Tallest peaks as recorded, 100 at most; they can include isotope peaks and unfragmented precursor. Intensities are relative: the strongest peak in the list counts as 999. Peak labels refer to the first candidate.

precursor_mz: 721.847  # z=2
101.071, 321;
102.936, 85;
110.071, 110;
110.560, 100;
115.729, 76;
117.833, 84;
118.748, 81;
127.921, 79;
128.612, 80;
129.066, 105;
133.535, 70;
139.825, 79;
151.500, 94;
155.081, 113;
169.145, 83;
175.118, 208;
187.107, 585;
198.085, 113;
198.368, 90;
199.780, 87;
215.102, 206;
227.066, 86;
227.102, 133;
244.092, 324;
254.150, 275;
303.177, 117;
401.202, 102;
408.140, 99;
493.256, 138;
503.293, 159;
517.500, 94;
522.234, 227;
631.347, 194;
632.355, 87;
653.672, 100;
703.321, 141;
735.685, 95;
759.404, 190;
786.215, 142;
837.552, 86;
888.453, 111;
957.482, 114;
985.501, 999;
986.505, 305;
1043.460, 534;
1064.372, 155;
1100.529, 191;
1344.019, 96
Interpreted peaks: 175.118: y1+, 303.177: y2+, 503.293: y4+, 631.347: y5+, 759.404: y6+, 888.453: y7+, 985.501: y8+, 493.256: y8++, 1100.529: y9+, 215.102: b2+, 187.107: a2+, 101.071: imm Q, 632.355: y5+ 13C, 986.505: y8+ 13C
Assignment: DVQDPEQQTVQR
Estimated confidence: 0.99
Next best: none close
Calculated monoisotopic mass: 1441.6797 Da
Backbone bonds with an ion: 9 of 11
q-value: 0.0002
Protein match: Endoplasmic reticulum lectin (os9, A0A671TF49)
Order not fixed by the main ion series: D1-V2, T9-V10

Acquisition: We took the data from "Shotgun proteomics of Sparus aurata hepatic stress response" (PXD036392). Sample origin: Sparus aurata. Proteins were digested with trypsin. Recorded on Q Exactive.